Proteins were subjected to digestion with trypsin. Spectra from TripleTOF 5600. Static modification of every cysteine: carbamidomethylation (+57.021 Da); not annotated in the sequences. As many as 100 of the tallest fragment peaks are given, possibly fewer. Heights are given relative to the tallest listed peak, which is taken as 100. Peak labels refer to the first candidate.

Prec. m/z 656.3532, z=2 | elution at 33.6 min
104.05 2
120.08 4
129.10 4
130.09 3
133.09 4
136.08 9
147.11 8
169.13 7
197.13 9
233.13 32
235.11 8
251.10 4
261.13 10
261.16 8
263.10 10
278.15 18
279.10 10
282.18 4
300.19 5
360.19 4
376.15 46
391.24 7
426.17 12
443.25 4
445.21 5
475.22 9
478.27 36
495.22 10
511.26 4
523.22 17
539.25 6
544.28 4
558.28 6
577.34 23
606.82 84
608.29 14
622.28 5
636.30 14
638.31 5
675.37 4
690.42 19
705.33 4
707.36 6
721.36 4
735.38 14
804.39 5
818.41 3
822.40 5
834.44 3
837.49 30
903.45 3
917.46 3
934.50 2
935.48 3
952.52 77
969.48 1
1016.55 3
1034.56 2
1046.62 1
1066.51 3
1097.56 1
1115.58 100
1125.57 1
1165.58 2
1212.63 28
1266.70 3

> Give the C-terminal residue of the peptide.
K, that is, lysine.

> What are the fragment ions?
y9 (1115.58); y10²⁺ (606.82); y8 (952.52); int PYD (376.15); y4 (478.27); y7 (837.49); y10 (1212.63); y5 (577.34); y6 (690.42); y2 (278.15); int PYDF (523.22); b6 (735.38); int PYDFL (636.30); int YDF (426.17); int DF (263.10); y2-NH3 (261.13); int YD (279.10); b4 (475.22); Imm-Y (136.08); b2 (197.13); int FL (261.16); y1 (147.11); int DF-CO (235.11); a2 (169.13); y3 (391.24); int YDFL (539.25); int LVS (300.19); b5 (622.28); y1-H2O (129.10); int LVS-H2O (282.18); int YD-CO (251.10); Imm-F (120.08); b3 (360.19); y1-NH3 (130.09); b7 (834.44); b8-H2O (903.45); b9-H2O (1016.55); y8-NH3 (935.48); Imm-M (104.05); y8-H2O (934.50); b9 (1034.56); b10 (1165.58); y9-H2O (1097.56)

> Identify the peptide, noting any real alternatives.
VPYDFLVSLMK
Confidence: 99%